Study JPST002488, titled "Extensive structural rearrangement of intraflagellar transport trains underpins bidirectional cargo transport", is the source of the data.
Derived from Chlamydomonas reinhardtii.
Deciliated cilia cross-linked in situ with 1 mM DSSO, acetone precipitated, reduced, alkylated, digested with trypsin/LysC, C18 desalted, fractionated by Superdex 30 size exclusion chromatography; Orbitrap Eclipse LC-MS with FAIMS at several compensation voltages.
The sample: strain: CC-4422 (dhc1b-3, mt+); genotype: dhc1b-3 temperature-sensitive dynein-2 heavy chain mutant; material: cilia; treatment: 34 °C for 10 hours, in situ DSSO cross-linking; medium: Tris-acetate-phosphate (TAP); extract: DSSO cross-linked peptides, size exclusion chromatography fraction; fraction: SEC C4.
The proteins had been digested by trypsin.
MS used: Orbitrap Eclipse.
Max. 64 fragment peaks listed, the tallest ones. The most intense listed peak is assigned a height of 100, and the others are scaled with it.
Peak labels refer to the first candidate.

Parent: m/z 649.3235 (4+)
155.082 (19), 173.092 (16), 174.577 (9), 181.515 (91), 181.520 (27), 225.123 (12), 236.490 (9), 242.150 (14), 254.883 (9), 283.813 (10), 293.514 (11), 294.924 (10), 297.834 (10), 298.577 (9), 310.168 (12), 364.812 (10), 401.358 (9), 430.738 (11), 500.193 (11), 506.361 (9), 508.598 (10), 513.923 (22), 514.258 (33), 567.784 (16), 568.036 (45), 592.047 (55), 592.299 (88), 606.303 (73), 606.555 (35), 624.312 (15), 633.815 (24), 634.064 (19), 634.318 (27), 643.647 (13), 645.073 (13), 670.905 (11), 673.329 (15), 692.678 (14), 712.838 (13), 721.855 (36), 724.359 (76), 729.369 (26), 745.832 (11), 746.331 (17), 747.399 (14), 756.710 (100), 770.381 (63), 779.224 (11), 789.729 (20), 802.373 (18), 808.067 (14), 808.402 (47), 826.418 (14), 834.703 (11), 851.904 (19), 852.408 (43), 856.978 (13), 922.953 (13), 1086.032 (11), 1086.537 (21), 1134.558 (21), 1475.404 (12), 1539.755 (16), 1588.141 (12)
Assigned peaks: {"756.710": "y23+++", "592.299": "y24++++ isotope", "724.359": "y22+++", "606.303": "y25++++", "770.381": "y15++", "592.047": "y24++++", "721.855": "y14++", "606.555": "y25++++ isotope", "514.258": "y15+++ isotope", "634.318": "y6", "513.923": "y15+++", "1134.558": "y10", "1086.537": "y22++ isotope", "155.082": "b2-H2O", "1539.755": "y15", "173.092": "b2", "567.784": "y10++", "673.329": "y13++", "808.067": "y25+++", "747.399": "y7", "922.953": "y18++", "645.073": "prec-NH3++++", "1086.032": "y22++"}
Top candidate: TAGPPPGTAPAHPPPGGSYHLVTDGSR
Certainty: high
Close rivals: none found
Modifications: none
Formula: C114H172N34O36
Calculated monoisotopic mass: 2593.2673 Da
Precursor error: -0.9 ppm
Share of listed intensity explained: 52%
Bond coverage: 11 of 26
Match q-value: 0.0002
Protein match: adenylate kinase (CHLRE_06g249900v5, A8HYW3)
Position in protein: 416-442
Stretches of unproven order: T1-A2, P6-A9, P10-H12, P15-G17, S18-H20, V22-R27